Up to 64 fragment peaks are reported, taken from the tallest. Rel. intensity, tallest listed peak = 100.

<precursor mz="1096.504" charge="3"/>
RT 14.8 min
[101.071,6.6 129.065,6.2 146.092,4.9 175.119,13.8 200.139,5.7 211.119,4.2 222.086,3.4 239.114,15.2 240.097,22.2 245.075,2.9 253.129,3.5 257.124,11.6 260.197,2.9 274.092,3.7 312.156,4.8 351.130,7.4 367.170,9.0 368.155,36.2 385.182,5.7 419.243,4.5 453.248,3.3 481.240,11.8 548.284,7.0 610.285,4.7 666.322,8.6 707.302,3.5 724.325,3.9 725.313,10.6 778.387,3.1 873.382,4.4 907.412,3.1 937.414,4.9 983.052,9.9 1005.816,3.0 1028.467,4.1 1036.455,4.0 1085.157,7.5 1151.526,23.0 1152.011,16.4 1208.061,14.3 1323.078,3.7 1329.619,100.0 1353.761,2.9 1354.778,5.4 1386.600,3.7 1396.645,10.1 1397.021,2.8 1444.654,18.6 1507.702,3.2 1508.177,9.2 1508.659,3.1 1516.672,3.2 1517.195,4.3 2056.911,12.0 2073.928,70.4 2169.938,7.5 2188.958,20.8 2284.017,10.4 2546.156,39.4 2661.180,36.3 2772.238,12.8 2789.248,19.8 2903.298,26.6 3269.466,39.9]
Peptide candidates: {"QQQLEDMIIDSLQWDDHREETEELMR": 0.99}
Calculated mass: 3286.4871 Da; Matched intensity: 73%; Bond coverage: 17 of 25; Neutral mass: 3286.490 Da; Stretches of unproven order: L4-E5, S11-L12, Q13-D15, H17-R18, T21-E22, L24-M25
Peak identities: 101.071 [a1]; 175.119 [y1]; 239.114 [b2-H2O]; 240.097 [b2-NH3]; 245.075 [int(ED)]; 257.124 [b2]; 367.170 [b3-H2O]; 368.155 [b3-NH3]; 385.182 [b3]; 419.243 [y3]; 481.240 [b4-NH3]; 548.284 [y4]; 610.285 [b5-NH3]; 724.325 [b6-H2O]; 725.313 [b6-NH3]; 778.387 [y6]; 873.382 [b7]; 907.412 [y7]; 937.414 [y14++]; 1028.467 [y16-H2O++]; 1036.455 [y8]; 1151.526 [y18++]; 1208.061 [y19++]; 1329.619 [y10]; 1386.600 [y22-H2O++]; 1444.654 [y11]; 1507.702 [y24-NH3++]; 2056.911 [y16-NH3]; 2073.928 [y16]; 2188.958 [y17]; 2284.017 [y18-H2O]; 2546.156 [y20]; 2661.180 [y21]; 2772.238 [y22-H2O]; 2903.298 [y23]

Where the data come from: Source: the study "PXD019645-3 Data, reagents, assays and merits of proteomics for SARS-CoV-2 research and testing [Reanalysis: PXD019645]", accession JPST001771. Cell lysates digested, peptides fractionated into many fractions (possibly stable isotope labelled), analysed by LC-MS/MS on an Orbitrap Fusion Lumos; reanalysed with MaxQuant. Recorded for this sample: material: cells. Proteins were proteolysed with trypsin. Note that the instrument was Orbitrap Fusion Lumos.